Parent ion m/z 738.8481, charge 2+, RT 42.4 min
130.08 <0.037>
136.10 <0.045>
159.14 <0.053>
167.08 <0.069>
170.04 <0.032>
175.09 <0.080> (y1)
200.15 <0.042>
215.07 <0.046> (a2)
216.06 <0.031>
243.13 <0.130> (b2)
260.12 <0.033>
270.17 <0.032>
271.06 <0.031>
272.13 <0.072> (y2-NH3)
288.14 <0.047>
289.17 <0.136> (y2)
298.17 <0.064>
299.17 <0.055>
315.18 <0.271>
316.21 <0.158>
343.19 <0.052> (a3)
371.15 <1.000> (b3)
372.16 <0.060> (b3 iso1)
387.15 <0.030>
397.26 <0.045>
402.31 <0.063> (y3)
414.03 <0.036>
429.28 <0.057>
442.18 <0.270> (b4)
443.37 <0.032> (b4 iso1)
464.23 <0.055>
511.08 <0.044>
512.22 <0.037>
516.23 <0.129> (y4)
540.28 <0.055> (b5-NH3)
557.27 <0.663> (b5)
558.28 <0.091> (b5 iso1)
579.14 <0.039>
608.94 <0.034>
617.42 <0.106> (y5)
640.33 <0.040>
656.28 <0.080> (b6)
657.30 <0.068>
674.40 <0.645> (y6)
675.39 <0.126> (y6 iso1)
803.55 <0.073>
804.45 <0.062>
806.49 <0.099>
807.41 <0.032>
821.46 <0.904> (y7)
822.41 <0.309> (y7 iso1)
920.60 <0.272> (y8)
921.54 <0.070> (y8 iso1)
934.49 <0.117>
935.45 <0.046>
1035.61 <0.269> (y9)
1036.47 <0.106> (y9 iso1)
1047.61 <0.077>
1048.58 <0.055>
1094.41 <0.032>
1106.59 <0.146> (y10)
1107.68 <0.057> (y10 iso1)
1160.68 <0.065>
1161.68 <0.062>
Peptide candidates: {"[Gln->pyro-Glu]-QMQADVFGTNINR": "confident"}
Modifications: cyclisation to pyroglutamate on the N-terminus
Chemical formula: C62H97N19O21S
Theoretical neutral mass: 1475.6827 Da
Share of listed intensity explained: 73%
Bond coverage: 11 of 12
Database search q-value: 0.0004
From protein: Xylulose kinase (xylB, B8I1T4)
Protein's organism: Ruminiclostridium cellulolyticum
Precursor neutral mass: 1475.682 Da

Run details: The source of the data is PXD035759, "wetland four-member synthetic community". Sample conditions: organism: Ruminiclostridium cellulolyticum + Desulfovibrio vulgaris + Methanospirillum hungatei + Methanosaeta concilii; strain: H10 + Hildenborough + JF-1 + GP6; material: cells (quad-culture cell pellet); medium: modified VM medium with 10 g/L cellulose. Protein digestion was performed with trypsin. For these measurements the instrument was LTQ Orbitrap Elite and fragmentation was done by HCD. Fragment masses are of low resolution, good to about 0.5 m/z.